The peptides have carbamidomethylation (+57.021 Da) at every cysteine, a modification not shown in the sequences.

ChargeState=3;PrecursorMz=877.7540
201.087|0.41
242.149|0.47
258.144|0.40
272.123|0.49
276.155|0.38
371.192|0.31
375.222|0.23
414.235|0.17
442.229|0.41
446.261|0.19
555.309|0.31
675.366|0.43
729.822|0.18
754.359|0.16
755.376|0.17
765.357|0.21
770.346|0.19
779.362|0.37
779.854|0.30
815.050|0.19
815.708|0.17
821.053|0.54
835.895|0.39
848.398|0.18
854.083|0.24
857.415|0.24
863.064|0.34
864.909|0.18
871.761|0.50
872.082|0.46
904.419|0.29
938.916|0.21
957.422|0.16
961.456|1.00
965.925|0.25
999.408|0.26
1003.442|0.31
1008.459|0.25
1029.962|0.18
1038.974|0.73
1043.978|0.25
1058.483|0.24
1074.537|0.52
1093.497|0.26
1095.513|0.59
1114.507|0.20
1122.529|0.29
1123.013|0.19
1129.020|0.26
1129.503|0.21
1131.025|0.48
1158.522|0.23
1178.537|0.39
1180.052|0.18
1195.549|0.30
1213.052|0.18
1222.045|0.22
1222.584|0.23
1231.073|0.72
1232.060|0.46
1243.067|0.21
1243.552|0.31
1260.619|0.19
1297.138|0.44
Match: AVAEALAEAKDTYSVIGGGDSAAAVEK + a calcium ion in place of two protons (+37.947 Da) (site open) (fairly confident)
Protein: Phosphoglycerate kinase (pgk, A0ABM5M189)
Organism: Bacillus atrophaeus
Precursor neutral mass: 2630.240 Da
Ions assigned:
201.087 int. AE
242.149 b3
258.144 y2-H2O
272.123 int. AEA
276.155 y2
371.192 b4
375.222 y3
414.235 a5
442.229 b5
446.261 y4
555.309 b6
675.366 y7
729.822 b14^2
754.359 y16-NH3^2
770.346 b15-H2O^2
779.362 b15^2
821.053 y25^3
835.895 b16^2
872.082 parent-NH3^3
961.456 y11
1003.442 y20^2
1029.962 y21-H2O^2
1038.974 y21^2
1074.537 y12
1093.497 b23^2
1095.513 y22^2
1122.529 y23-NH3^2
1129.020 b24^2
1131.025 y23^2
1178.537 b25^2
1195.549 y24^2
1231.073 y25^2
1243.067 b26^2

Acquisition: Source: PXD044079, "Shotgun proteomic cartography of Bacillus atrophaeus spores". The sample was sourced from Bacillus atrophaeus ATCC 9372. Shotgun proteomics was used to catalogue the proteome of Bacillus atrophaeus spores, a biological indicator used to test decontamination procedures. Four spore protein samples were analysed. Recorded for this sample: strain: ATCC 9372; material: spores; extract: SDS-PAGE single band, trypsin digest. Digest: trypsin. The data come from Q Exactive HF.